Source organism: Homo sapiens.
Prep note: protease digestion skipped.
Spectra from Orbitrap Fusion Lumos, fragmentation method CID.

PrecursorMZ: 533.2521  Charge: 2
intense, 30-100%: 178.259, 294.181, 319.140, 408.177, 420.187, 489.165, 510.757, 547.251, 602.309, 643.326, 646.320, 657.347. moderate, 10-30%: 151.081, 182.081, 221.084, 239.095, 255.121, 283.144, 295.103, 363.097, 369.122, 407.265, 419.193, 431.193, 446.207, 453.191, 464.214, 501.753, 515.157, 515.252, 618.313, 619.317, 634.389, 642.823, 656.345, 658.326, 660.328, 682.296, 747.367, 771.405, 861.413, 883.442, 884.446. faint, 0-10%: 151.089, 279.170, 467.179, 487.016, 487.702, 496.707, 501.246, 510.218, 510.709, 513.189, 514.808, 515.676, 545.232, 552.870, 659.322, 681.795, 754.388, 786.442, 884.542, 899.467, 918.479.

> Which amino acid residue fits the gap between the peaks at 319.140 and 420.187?
Subtraction gives 101.047, which matches the residue mass of threonine (T) (101.048).

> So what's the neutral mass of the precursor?
1064.490 Da [(m/z − 1.00728) × 2].

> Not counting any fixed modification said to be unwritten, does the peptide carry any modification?
None to report.

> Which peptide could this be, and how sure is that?
  AEFAQVTNW | firm

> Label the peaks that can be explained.
319.140: y2
419.193: b4
420.187: y3
501.246: y4-H2O
547.251: b5
646.320: b6
747.367: b7
861.413: b8

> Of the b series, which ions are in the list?
b4, b5, b6, b7 and b8.

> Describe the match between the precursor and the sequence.
Computed m/z 533.2536, giving -2.9 ppm error.

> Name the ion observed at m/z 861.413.
The peak at m/z 861.413 is b8: the first 8 residues (AEFAQVTN), charge 1+.

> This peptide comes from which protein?
Aladin (AAAS, Q9NRG9), residues 141 to 149.